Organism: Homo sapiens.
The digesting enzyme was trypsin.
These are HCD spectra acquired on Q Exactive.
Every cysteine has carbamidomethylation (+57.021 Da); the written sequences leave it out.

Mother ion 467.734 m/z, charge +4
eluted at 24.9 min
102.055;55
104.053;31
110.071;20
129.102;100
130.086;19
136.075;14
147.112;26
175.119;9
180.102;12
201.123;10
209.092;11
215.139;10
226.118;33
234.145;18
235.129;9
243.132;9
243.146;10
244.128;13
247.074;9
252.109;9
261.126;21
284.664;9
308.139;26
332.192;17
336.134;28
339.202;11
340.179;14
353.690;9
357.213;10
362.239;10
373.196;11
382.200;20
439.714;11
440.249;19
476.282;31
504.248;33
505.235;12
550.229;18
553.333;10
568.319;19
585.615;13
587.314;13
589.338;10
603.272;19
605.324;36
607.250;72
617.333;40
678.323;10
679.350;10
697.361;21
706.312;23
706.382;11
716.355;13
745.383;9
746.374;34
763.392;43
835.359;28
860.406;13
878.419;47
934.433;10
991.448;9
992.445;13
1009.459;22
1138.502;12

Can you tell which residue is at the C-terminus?
Residue: lysine (K).

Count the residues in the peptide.
Length: 16 residues.

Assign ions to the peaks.
y1+ = 147.112, y2+ = 234.145, y3+ = 362.239, y4+ = 476.282, y5+ = 605.324, y6++ = 353.690, y7+ = 763.392, y7++ = 382.200, y8+ = 878.419, y8++ = 439.714, y9+ = 1009.459, y9++ = 505.235, y10+ = 1138.502, y15+++ = 585.615, b3+ = 357.213, b5+ = 617.333, y1-H2O+ = 129.102, y1-NH3+ = 130.086, y5-H2O+ = 587.314, y7-H2O+ = 745.383, y7-NH3+ = 746.374, y7-H2O++ = 373.196, y8-H2O+ = 860.406, y9-H2O+ = 991.448, b3-H2O+ = 339.202, b5-CH4SO+ = 553.333, a2+ = 201.123, a5+ = 589.338, internal IE-CO = 215.139, internal IE = 243.132, internal NK = 243.146, internal DK = 244.128, internal MD = 247.074, internal LM(ox) = 261.126, internal DKLM(ox) = 504.248, Imm-E = 102.055, Imm-M = 104.053

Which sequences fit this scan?
IDKLM(ox)IEMDGTENKSK
Reliability: confident

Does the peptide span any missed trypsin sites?
The chain stayed uncut after K3 and K14, which makes 2.

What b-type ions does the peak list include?
b3 and b5.